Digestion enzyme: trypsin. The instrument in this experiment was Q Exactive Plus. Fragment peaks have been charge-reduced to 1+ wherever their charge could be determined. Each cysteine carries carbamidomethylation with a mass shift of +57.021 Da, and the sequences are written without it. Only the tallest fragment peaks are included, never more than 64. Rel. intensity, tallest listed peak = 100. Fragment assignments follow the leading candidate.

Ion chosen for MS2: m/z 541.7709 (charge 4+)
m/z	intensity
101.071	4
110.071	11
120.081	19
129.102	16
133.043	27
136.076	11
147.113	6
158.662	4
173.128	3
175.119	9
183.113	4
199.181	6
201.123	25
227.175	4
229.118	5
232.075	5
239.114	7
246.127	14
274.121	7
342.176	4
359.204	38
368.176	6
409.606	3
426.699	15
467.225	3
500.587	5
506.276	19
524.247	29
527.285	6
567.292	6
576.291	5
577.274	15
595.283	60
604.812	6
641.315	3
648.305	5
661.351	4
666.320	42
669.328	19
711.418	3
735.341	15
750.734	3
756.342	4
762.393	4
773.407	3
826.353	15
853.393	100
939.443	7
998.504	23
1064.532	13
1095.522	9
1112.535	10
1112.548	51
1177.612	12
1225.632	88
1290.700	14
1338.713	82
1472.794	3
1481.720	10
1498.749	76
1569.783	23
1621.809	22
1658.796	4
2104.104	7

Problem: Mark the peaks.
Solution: 175.12 is y1+ +R, 359.20 is y3+ +PS, 506.28 is y4+ +F, 998.50 is y8+, 1112.55 is y9+ +N, 1225.63 is y10+ +L, 1338.71 is y11+ +L, 1498.75 is y12+ +C, 1569.78 is y13+ +A, 239.11 is b2+ +HT, 467.23 is b4+ +LD, 524.25 is b5+ +G, 595.28 is b6+ +A, 666.32 is b7+ +A, 826.35 is b8+ +C, 939.44 is b9+ +L, 1658.80 is b15+, 342.18 is y3-NH3+, 1095.52 is y9-NH3+, 604.81 is y10-NH3++, 661.35 is y11-NH3++, 1481.72 is y12-NH3+, 577.27 is b6-H2O+, 648.31 is b7-H2O+, 567.29 is a6+, 199.18 is int. LL-CO, 201.12 is int. LD-CO, 227.18 is int. LL, 229.12 is int. LD, 232.08 is int. AC, 246.13 is int. CL-CO, 274.12 is int. CL, 110.07 is imm H, 120.08 is imm F, 133.04 is imm C(cam), 136.08 is imm Y

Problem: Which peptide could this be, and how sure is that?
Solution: HTLDGAACLLNSNKYFPSR (99%)

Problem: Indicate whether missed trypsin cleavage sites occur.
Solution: 1; cleavage was missed after K14.